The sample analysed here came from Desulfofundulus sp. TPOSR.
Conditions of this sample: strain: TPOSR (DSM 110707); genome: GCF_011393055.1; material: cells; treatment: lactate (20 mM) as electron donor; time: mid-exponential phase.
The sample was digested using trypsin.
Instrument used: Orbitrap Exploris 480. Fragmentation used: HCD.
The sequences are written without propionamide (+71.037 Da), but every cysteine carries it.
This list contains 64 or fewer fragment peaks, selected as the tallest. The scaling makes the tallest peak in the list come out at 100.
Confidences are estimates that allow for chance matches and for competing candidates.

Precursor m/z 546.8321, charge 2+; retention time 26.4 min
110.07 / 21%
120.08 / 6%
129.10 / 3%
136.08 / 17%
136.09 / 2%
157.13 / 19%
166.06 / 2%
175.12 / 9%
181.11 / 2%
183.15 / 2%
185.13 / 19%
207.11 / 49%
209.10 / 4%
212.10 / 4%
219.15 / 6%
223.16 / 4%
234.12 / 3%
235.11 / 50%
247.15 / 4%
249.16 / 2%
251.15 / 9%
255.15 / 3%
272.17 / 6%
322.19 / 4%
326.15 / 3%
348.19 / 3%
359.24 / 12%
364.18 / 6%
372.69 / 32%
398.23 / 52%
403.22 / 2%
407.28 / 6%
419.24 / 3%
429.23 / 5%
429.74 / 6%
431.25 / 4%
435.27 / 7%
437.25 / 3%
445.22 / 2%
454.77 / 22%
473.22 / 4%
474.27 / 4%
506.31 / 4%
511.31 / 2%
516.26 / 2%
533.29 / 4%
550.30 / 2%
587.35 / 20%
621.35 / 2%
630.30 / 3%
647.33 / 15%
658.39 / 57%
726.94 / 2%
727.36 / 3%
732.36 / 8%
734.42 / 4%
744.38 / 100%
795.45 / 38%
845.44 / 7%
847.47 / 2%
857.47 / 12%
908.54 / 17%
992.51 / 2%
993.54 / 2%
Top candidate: ALLHALDLAR
Conf.: confident
Other possibilities: none
Calculated mass: 1091.6451 Da | Mass error: +4.1 ppm | Cleavages seen: 8 of 9
Fragment annotation: H immonium = 110.07 | a2 = 157.13 | y1 = 175.12 | internal-HA-CO = 181.11 | b2 = 185.13 | internal-HA = 209.10 | internal-LH-CO = 223.16 | internal-LH = 251.15 | internal-LHA = 322.19 | y3 = 359.24 | y7++ = 398.23 | a4 = 407.28 | b4 = 435.27 | y8++ = 454.77 | y4 = 474.27 | b5 = 506.31 | y9++ = 511.31 | y5 = 587.35 | y6 = 658.39 | b7 = 734.42 | y7 = 795.45 | y8 = 908.54